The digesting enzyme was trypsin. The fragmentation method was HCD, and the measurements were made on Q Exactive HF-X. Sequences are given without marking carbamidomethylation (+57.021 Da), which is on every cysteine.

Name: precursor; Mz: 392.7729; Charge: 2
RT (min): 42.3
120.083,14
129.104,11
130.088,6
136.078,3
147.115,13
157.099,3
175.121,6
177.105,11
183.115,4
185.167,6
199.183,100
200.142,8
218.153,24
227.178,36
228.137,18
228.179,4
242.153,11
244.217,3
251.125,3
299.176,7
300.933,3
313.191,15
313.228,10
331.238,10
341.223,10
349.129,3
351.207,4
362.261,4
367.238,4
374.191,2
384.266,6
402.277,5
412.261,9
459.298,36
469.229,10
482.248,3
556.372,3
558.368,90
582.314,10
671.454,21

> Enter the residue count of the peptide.
Its length is 8 residues.

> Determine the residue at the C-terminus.
The residue is lysine (K).

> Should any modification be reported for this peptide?
Negative.

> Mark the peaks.
y1-H2O 129.104, y1-NH3 130.088, y1 147.115, internal VG 157.099, a2 199.183, y2-H2O 200.142, y2 218.153, b2 227.178, internal VGA 228.137, internal GAL 242.153, internal GALA 313.191, y3-H2O 313.228, y3 331.238, internal LVGA 341.223, y4-H2O 384.266, y4 402.277, y5 459.298, y6 558.368, y7 671.454

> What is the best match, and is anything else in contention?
{"LLVGALAK": "firm, 99%"}